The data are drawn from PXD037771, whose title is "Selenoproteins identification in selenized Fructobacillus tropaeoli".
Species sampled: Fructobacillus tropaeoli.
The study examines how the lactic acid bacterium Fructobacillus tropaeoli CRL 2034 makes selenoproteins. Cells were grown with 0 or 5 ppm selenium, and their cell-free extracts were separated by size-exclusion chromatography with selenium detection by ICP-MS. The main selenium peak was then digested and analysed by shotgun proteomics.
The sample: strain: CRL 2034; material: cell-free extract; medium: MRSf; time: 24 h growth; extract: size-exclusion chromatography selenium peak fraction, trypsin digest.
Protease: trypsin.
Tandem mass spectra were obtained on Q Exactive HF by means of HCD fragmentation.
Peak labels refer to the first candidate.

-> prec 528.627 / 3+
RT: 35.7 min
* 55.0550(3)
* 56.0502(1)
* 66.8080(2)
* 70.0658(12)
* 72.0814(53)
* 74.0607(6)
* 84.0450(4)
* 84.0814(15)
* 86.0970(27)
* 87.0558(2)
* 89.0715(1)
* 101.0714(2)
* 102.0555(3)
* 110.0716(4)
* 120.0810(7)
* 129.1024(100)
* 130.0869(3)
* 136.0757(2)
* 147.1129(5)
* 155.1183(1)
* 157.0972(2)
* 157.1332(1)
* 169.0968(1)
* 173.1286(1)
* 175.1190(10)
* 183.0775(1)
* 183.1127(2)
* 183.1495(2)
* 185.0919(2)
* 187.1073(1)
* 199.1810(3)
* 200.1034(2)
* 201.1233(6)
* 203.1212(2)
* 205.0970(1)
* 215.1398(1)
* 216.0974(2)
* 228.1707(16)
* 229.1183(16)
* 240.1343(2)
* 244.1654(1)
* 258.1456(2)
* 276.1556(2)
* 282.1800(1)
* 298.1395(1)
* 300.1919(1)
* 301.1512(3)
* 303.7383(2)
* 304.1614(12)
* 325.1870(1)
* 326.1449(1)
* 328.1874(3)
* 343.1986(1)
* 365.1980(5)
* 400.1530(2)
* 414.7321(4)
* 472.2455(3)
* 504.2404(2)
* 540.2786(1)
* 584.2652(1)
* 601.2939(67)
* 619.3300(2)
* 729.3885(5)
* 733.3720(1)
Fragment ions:
147.1129,y1 +K
74.0607,y1 2+
276.1556,y2 +E
733.3720,y6
326.1449,b3 +TSH
540.2786,b5 +IT
129.1024,y1-H2O
130.0869,y1-NH3
258.1456,y2-H2O
72.0814,Imm-V
84.0450,Imm-E-H2O
84.0814,Imm-K-NH3
86.0970,Imm-L/I
102.0555,Imm-E
110.0716,Imm-H
Proposed peptides:
- TSHITIVVAEKEEK - 0.90
Modified residues: none; Formula: C69H118N18O24; Theoretical neutral mass: 1582.8566 Da; Explained intensity: 50%; Bonds covered: 5 of 13; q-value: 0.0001; Protein: Large ribosomal subunit protein uL22 (rplV, A0A3F3H3R2); Order not fixed by the main ion series: T1-H3, I4-T5, I6-V8, A9-E12